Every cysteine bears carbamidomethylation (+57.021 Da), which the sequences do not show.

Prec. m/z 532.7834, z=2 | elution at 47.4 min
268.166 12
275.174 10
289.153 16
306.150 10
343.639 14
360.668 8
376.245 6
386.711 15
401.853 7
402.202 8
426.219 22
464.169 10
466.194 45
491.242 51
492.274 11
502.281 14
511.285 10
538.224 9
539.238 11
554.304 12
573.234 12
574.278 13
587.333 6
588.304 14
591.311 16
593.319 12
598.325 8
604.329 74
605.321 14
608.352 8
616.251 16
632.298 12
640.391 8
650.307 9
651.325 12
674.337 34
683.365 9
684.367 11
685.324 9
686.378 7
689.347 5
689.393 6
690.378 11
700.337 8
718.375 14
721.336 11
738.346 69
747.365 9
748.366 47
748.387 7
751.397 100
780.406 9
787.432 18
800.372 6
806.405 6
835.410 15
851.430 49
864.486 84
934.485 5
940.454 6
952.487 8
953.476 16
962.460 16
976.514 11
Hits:
1. AELFLDTQK 0.99
PTMs: none | Chemical formula: C48H77N11O16 | Monoisotopic mass: 1063.5550 Da | Precursor mass error: -2.6 ppm | Intensity explained: 29% | Backbone bonds with an ion: 6 of 8 | Neutral mass: 1063.552 Da
Annotated peaks:
268.166 12 n/a
275.174 10 y2+
289.153 16 n/a
306.150 10 n/a
343.639 14 n/a
360.668 8 n/a
376.245 6 n/a
386.711 15 n/a
401.853 7 n/a
402.202 8 n/a
426.219 22 n/a
464.169 10 n/a
466.194 45 n/a
491.242 51 y4+
492.274 11 n/a
502.281 14 n/a
511.285 10 n/a
538.224 9 n/a
539.238 11 n/a
554.304 12 n/a
573.234 12 n/a
574.278 13 n/a
587.333 6 n/a
588.304 14 n/a
591.311 16 n/a
593.319 12 n/a
598.325 8 n/a
604.329 74 y5+
605.321 14 n/a
608.352 8 n/a
616.251 16 n/a
632.298 12 n/a
640.391 8 n/a
650.307 9 n/a
651.325 12 n/a
674.337 34 n/a
683.365 9 n/a
684.367 11 n/a
685.324 9 n/a
686.378 7 n/a
689.347 5 b6+
689.393 6 n/a
690.378 11 n/a
700.337 8 n/a
718.375 14 n/a
721.336 11 n/a
738.346 69 n/a
747.365 9 n/a
748.366 47 n/a
748.387 7 n/a
751.397 100 y6+
780.406 9 n/a
787.432 18 n/a
800.372 6 n/a
806.405 6 n/a
835.410 15 n/a
851.430 49 n/a
864.486 84 y7+
934.485 5 n/a
940.454 6 n/a
952.487 8 n/a
953.476 16 n/a
962.460 16 n/a
976.514 11 y8-NH3+

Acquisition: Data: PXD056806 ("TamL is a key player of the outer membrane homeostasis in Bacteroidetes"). The sample was sourced from Flavobacterium johnsoniae. Experimental condition: medium: CYE medium. Proteins were proteolysed with trypsin. Data were collected on timsTOF Pro.